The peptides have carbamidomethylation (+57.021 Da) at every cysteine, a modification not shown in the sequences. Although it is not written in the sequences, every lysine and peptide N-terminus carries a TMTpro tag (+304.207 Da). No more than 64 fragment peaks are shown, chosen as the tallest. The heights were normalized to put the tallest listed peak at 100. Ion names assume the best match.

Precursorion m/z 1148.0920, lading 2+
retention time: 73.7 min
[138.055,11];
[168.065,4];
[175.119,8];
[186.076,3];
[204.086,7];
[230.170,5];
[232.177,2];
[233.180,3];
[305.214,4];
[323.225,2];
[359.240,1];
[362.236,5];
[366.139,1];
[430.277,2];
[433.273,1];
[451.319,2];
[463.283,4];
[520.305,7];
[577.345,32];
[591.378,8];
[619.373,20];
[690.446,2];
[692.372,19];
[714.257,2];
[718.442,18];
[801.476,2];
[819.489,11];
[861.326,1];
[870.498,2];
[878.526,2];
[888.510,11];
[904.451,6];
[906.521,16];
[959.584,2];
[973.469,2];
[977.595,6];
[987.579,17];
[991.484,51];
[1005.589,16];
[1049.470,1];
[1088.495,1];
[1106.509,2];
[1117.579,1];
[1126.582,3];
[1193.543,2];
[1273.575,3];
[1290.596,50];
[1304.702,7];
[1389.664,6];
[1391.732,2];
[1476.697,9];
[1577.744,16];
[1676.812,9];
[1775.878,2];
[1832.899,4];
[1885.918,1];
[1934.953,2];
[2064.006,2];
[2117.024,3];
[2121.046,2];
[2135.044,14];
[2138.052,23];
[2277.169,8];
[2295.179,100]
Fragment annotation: {"y1+": 175.119, "intact tag": 305.214, "y3+": 359.240, "b1+": 362.236, "y4+": 430.277, "b2+": 463.283, "b3+": 520.305, "y5+": 577.345, "a4+": 591.378, "b4+": 619.373, "a5+": 690.446, "y6+": 692.372, "b5+": 718.442, "b6-H2O+": 801.476, "b6+": 819.489, "a7+": 878.526, "b7-H2O+": 888.510, "y8+": 904.451, "b7+": 906.521, "y9-H2O+": 973.469, "a8+": 977.595, "b8-H2O+": 987.579, "y9+": 991.484, "b8+": 1005.589, "y10-H2O+": 1088.495, "y10+": 1106.509, "y11+": 1193.543, "y12-NH3+": 1273.575, "y12+": 1290.596, "b11+": 1304.702, "y13+": 1389.664, "b12+": 1391.732, "y14+": 1476.697, "y15+": 1577.744, "y16+": 1676.812, "y17+": 1775.878, "y18+": 1832.899, "parent+": 2295.179}
Putative peptide: GTGVVTSVPSDSPDDFAALR
Confidence: very strong
Other possibilities: none
PTMs: only the fixed ones | Formula: C93[13C]7H160N24[15N]2O35 | Theoretical neutral mass: 2294.1715 Da | Error: -0.9 ppm | Matched intensity: 82% | Bond coverage: 17 of 19 | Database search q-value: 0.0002 | Measured neutral mass: 2294.169 Da

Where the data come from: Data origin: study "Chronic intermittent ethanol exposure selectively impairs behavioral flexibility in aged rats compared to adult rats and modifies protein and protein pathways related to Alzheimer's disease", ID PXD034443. The sample comes from Rattus norvegicus. Digestion protease: trypsin. The peptides were measured on Q Exactive HF.